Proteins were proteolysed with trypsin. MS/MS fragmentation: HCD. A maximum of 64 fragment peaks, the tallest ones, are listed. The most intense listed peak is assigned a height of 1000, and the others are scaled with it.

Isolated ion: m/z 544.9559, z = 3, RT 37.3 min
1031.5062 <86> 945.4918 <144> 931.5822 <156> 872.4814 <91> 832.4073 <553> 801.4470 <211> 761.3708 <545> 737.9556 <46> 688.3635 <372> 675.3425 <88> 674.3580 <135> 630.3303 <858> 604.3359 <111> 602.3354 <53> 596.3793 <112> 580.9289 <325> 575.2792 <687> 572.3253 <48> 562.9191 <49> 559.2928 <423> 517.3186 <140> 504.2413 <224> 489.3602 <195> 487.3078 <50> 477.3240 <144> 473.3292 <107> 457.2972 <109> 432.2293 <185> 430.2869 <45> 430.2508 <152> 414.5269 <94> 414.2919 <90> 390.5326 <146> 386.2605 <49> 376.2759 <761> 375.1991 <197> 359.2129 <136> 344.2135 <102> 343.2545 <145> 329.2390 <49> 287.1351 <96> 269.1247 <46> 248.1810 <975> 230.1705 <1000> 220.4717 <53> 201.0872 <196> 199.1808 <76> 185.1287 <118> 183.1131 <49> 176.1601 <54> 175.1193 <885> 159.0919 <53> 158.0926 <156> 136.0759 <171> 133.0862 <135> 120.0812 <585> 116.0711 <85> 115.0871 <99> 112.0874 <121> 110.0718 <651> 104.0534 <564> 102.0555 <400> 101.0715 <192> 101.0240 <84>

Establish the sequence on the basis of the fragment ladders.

For precursor m/z 544.9559 and charge 3+: neutral mass 1631.846 Da.

Start at 19.018 (water plus a proton) and follow the y series from the C-terminus:
y1 175.1193: +156.1015 = R
y3 375.1991: +200.0798 = tentatively A + E, order unknown
y4 504.2413: +129.0422 = E
y5 575.2792: +71.0379 = A
y6 688.3635: +113.0843 = L/I
y7 801.4470: +113.0835 = L/I
y8 872.4814: +71.0344 = A
Gap between the last y ion and the whole peptide (MH+): 760.37 = residues left unassigned

We read the b series from the N-terminus, starting from a proton (1.007):
b1 359.2129: +358.2056 = E with the terminal +229.16
b2 430.2508: +71.0379 = A
b3 559.2928: +129.0420 = E
b4 630.3303: +71.0375 = A
b5 761.3708: +131.0405 = M
b6 832.4073: +71.0365 = A
b7 945.4918: +113.0845 = L/I

These singly charged ions give only part of the sequence: [TMT6plex]-EAEAMALLAE{200.0798}R. L is written for L/I.

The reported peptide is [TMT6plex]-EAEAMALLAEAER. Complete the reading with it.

200.0798: AE, 200.080 by calculation
The peptide's calculated mass is 1631.839 Da.

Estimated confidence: very high
Peak identities: 230.1705 tag ion, 175.1193 y1, 630.3303 b4, 575.2792 y5, 104.0534 imm M, 832.4073 b6, 761.3708 b5, 559.2928 b3, 102.0555 imm E, 688.3635 y6, 504.2413 y4, 801.4470 y7, 375.1991 y3, 201.0872 internal AE, 158.0926 y1-NH3, 430.2508 b2, 945.4918 b7, 359.2129 b1, 112.0874 imm R-NH3, 185.1287 internal AL, 287.1351 y2-NH3, 872.4814 y8, 602.3354 a4